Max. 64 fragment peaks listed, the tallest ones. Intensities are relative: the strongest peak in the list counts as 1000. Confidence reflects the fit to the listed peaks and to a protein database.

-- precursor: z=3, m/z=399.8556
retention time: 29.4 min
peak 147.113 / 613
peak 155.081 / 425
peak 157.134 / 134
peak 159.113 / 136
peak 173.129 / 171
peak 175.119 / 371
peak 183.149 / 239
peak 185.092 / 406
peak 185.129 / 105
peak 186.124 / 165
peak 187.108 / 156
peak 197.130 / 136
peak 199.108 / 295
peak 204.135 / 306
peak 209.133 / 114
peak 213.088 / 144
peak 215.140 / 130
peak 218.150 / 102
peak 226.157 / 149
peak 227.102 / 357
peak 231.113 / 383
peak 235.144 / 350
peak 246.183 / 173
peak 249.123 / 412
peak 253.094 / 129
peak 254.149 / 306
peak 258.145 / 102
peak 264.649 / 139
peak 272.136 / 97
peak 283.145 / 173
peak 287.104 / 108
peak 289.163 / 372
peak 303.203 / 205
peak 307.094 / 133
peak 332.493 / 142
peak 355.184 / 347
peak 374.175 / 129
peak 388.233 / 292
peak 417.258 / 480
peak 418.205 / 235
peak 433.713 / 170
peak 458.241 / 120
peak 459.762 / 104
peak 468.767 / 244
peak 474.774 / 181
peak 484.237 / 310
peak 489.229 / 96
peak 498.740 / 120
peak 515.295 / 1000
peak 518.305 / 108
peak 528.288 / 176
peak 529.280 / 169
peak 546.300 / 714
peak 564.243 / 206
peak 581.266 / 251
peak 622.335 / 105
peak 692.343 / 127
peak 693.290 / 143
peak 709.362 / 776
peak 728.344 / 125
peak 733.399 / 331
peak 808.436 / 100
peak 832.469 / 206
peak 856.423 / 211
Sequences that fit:
- DPEFYENRK 0.99
Modifications: none
Molecular formula: C53H76N14O18
Precursor mass error: -1.0 ppm
Matched intensity: 31%
Bond coverage: 6 of 8
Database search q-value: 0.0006
From protein: 3'-phosphoadenosine 5'-phosphosulfate synthase 2 (PAPSS2, A0A3Q2HJZ9)
Taxon: Equus caballus
Measured neutral mass: 1196.545 Da
Residues the ladder does not order: D1-P2, N7-R8
Fragment ions:
709.362 y5+
546.300 y4+
147.113 y1+
417.258 y3+
185.092 a2+
355.184 y5++
484.237 y7-H2O++
856.423 y6+
528.288 y4-H2O+
529.280 y4-NH3+
213.088 b2+
264.649 y4-H2O++
692.343 y5-NH3+
209.133 y3++

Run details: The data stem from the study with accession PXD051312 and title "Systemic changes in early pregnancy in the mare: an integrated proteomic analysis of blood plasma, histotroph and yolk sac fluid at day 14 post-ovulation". The sample analysed here came from Equus caballus. Protein cleavage by trypsin. Fragmentation: HCD.